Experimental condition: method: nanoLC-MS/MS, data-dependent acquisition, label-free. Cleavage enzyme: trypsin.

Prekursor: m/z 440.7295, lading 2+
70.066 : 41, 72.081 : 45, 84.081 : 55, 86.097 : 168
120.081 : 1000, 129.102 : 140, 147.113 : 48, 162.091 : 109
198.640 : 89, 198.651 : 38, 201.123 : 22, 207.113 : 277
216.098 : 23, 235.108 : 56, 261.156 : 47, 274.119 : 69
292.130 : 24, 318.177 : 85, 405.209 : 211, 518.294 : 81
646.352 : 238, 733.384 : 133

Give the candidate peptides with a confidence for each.
FSGANKEK
Certainty: 0.99

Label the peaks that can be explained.
147.113 (y1), 518.294 (y4), 646.352 (y6), 733.384 (y7), 235.108 (b2), 292.130 (b3), 129.102 (y1-H2O), 274.119 (b3-H2O), 207.113 (a2), 216.098 (SGA internal), 84.081 (imm. K-NH3), 120.081 (imm. F)

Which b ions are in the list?
b2 and b3.

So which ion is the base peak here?
m/z 120.081 is identified as imm. F, representing the immonium ion of phenylalanine.

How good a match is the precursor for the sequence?
From the calculated m/z, 440.7298, an error of -0.7 ppm follows.